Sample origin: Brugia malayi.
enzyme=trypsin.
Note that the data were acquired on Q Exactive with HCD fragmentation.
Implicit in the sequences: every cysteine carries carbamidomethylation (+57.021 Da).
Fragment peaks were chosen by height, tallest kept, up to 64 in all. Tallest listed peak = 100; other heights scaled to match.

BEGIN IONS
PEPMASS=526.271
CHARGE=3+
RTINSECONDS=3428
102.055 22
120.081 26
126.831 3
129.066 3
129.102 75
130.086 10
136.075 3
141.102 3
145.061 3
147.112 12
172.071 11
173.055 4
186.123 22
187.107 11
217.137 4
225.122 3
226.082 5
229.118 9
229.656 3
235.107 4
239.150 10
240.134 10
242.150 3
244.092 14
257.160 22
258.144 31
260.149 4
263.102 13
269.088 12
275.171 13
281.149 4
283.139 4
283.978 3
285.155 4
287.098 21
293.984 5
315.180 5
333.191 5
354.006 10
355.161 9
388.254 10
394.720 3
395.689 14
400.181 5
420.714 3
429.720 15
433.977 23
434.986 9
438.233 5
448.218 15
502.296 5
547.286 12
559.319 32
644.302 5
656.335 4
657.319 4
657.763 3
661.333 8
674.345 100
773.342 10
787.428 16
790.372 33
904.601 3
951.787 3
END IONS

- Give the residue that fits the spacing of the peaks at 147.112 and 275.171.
  Measured gap 128.059 versus residue mass 128.059: a match to glutamine (Q).

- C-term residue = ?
  Lysine (K)

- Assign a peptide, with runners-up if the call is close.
  1. GKFDVNELDGNIQK (0.99)

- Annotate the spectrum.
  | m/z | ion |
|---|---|
| 147.11 | y1 +K |
| 275.17 | y2 +Q |
| 388.25 | y3 +I |
| 502.30 | y4 +N |
| 559.32 | y5 +G |
| 674.35 | y6 +D |
| 787.43 | y7 +L |
| 186.12 | b2 +GK |
| 333.19 | b3 +F |
| 448.22 | b4 +D |
| 547.29 | b5 +V |
| 661.33 | b6 +N |
| 790.37 | b7 +E |
| 395.69 | b7^2 |
| 129.10 | y1-18 |
| 130.09 | y1-17 |
| 257.16 | y2-18 |
| 258.14 | y2-17 |
| 656.34 | y6-18 |
| 657.32 | y6-17 |
| 315.18 | b3-18 |
| 644.30 | b6-17 |
| 773.34 | b7-17 |
| 145.06 | internal-DG-28 |
| 172.07 | internal-GN |
| 173.06 | internal-DG |
| 226.08 | internal-NE-18 |
| 229.12 | internal-LD |
| 235.11 | internal-FD-28 |
| 242.15 | internal-IQ |
| 244.09 | internal-NE |
| 263.10 | internal-FD |
| 285.16 | internal-GNI |
| 287.10 | internal-DGN |
| 400.18 | internal-LDGN |
| 102.06 | imm(E) |
| 120.08 | imm(F) |